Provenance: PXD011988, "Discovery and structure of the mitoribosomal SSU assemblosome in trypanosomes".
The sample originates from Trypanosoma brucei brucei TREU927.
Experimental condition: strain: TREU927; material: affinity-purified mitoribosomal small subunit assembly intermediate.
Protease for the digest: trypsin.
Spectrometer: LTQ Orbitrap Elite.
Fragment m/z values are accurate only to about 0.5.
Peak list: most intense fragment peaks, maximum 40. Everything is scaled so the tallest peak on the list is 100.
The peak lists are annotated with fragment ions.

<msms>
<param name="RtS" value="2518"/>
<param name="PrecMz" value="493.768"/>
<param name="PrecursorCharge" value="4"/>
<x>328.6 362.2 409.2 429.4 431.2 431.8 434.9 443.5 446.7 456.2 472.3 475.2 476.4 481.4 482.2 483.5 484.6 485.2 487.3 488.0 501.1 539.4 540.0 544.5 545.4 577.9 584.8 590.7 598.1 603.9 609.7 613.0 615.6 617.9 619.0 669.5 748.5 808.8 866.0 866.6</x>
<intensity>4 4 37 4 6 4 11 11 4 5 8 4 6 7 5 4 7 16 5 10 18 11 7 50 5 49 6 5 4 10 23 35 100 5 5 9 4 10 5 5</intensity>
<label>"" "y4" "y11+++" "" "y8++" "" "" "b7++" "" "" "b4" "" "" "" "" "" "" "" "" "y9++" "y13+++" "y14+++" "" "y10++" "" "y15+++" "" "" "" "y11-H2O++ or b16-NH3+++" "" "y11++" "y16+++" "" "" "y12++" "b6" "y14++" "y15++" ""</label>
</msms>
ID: KLDDYLHLIVRDEASGK
Reliability: 0.99
Calculated mass: 1971.0425 Da; Bond coverage: 10 of 16; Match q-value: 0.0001; Organism: Trypanosoma brucei; Precursor neutral mass: 1971.043 Da; Order taken from the database: V10-E13, A14-K17